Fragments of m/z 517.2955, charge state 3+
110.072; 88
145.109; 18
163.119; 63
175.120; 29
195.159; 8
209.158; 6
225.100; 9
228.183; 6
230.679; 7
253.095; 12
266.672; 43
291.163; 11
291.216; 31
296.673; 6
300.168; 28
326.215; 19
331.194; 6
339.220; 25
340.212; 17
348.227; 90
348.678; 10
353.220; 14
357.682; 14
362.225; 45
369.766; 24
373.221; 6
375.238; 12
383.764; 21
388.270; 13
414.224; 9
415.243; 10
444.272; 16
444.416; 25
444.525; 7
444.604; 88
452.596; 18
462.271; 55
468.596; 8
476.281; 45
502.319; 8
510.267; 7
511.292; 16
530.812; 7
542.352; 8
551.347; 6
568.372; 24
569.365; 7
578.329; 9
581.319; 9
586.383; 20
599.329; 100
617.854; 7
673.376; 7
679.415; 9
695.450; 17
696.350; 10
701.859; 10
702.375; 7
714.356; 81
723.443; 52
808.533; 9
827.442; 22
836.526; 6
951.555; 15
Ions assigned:
| m/z | ion |
|---|---|
| 110.072 | immonium H |
| 145.109 | tag ion |
| 175.120 | y1 |
| 225.100 | internal HS |
| 253.095 | internal DH |
| 291.163 | y5-H2O^2 |
| 300.168 | y5^2 |
| 348.678 | y6-H2O^2 |
| 353.220 | b5-H2O^2 |
| 357.682 | y6^2 |
| 362.225 | b5^2 |
| 375.238 | y3 |
| 414.224 | y7^2 |
| 462.271 | y4 |
| 476.281 | b7^2 |
| 511.292 | parent-H2O^3 |
| 568.372 | b4-H2O |
| 581.319 | y5-H2O |
| 586.383 | b4 |
| 599.329 | y5 |
| 695.450 | a5 |
| 696.350 | y6-H2O |
| 714.356 | y6 |
| 723.443 | b5 |
| 808.533 | a6 |
| 827.442 | y7 |
| 836.526 | b6 |
| 951.555 | b7 |
Plausible peptides: {"(itraq4)-RALTHIDHSLSR": "99%"}
Calculated mass: 1548.8607 Da; Error: +2.6 ppm; Source protein: Methionine--tRNA ligase, cytoplasmic (MARS1, P56192); Location: 119-130; Species: Homo sapiens; Precursor neutral mass: 1548.865 Da

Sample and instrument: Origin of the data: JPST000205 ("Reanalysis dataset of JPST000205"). Material from Homo sapiens was analysed. The sample: strain: HCT116; material: cells; health: colorectal cancer; itraq mix: metastatic clone (116, 117) vs non-metastatic parent clone (114, 115). Proteolytic enzyme: trypsin. Mass spectrometer: LTQ Orbitrap Velos.